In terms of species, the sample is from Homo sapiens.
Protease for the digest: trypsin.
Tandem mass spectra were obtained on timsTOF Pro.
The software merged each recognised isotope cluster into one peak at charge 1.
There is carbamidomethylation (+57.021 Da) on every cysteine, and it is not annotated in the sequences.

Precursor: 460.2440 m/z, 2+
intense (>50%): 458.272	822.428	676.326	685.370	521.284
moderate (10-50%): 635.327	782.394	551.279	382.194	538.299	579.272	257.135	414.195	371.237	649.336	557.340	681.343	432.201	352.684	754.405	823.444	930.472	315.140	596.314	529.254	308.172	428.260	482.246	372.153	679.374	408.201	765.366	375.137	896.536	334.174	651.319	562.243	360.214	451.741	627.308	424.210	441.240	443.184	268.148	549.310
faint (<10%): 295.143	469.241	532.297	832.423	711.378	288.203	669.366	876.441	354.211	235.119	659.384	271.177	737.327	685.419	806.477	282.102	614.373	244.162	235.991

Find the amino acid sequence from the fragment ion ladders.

The precursor is at m/z 460.2440, its charge is 2+, and its neutral mass is 918.473 Da.

y fragments, read from the C-terminus, starting with one water and one proton (19.018):
y2 244.162: +225.144 = a gap that may be K + P (this step gives no order)
y4 538.299: +294.137 = a gap consistent with F + F
y5 685.370: +147.071 = F
y6 822.428: +137.058 = H
Delta mass, final y ion to intact peptide (MH+): 97.05 = P

b ions read from the N-terminal end; the starting point is a proton (1.007):
b2 235.119: +234.112 = a gap that may be A + Y, or F + S, or H + P (this step gives no order)
b4 529.254: +294.135 = a gap consistent with F + F
b5 676.326: +147.072 = F
What remains between the final b ion and the whole peptide (MH+, less water)? 225.14 = a gap that may be K + P (this step gives no order)

Joining the ladders at b 529.254 and y 538.299: 147.06 = F

These singly charged ions give only part of the sequence: PHFFF[225.144].

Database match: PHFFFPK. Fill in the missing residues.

PK weighs 225.148, for the gap of 225.144.
Whole peptide: calculated 918.475 Da, measured 918.473.

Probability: 95%
Explained peaks: 235.119 b2 | 244.162 y2 | 432.201 int(HFF) | 521.284 y4-NH3 | 529.254 b4 | 538.299 y4 | 579.272 int(HFFF) | 676.326 b5 | 685.370 y5 | 822.428 y6